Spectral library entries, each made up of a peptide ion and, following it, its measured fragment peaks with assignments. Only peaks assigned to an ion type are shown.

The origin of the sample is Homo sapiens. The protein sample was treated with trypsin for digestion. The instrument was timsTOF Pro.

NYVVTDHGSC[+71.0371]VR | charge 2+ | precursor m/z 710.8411
```
250.118: 92 a2
278.117: 26 b2
360.153: 29 b3-NH3
377.185: 200 b3
422.692: 33 y7^2
476.257: 46 b4
478.211: 15 b9-H2O^2
513.748: 13 y9-H2O^2
522.747: 52 y9^2
535.265: 34 y4
563.286: 12 y10-H2O^2
572.286: 136 y10^2
592.290: 69 y5
701.838: 22 precursor-H2O^2
702.325: 74 precursor-NH3^2
729.342: 256 y6
826.366: 13 y7-H2O
829.374: 33 b7
844.363: 31 y7
927.398: 16 y8-H2O
945.421: 314 y8
1044.489: 438 y9
1143.559: 154 y10
1147.492: 12 b10
1148.498: 15 b10 13C
1246.554: 10 b11
1306.635: 68 y11
1420.668: 1000 precursor
```
Estimated confidence: 0.99